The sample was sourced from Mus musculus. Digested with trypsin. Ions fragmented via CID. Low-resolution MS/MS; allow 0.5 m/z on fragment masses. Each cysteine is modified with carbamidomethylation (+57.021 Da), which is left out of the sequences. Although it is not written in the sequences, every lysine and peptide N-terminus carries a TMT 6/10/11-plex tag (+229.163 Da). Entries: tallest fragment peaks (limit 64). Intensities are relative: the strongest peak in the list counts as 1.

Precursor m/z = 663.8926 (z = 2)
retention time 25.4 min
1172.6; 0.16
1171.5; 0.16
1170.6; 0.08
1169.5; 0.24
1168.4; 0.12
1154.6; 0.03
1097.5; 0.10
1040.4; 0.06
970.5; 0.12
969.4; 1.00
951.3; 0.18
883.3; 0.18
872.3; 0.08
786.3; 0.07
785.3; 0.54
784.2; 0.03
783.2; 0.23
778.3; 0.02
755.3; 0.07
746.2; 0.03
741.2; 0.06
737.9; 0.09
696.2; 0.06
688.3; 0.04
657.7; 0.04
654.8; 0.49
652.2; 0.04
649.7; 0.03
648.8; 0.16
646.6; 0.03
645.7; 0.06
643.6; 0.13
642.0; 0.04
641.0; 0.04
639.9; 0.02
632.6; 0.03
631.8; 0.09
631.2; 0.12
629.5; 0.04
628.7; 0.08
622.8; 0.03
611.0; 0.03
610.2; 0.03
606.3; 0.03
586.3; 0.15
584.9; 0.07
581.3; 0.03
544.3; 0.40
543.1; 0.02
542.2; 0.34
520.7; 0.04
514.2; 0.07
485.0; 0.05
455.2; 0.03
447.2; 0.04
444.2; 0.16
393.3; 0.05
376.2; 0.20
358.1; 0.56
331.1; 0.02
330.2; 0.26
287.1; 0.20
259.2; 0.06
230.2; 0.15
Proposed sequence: GAPSPGSPAK [very high, 99%]
Modified residues: only the fixed ones; Formula: C53[13C]8H101N13[15N]2O17; Monoisotopic mass: 1325.7709 Da; Share of listed intensity explained: 65%; Bond coverage: 9 of 9; Protein: PDZ domain-containing protein 4 (Pdzd4, Q9QY39)
Interpreted peaks: y8 (969.4); b2 (358.1); y6 (785.3); parent-H2O(2+) (654.8); y3 (544.3); b4 (542.2); a2 (330.2); b7 (783.2); b1 (287.1); y1 (376.2); b9 (951.3); y4 (631.2); y8 isotope (970.5); y7 (872.3); a4 (514.2); y6 isotope (786.3); a7 (755.3); b6 (696.2); y9 (1040.4); a1 (259.2); y6(2+) (393.3); y5 (688.3); y9(2+) (520.7); y2 (447.2); b7 isotope (784.2); b3 (455.2); b4 isotope (543.1)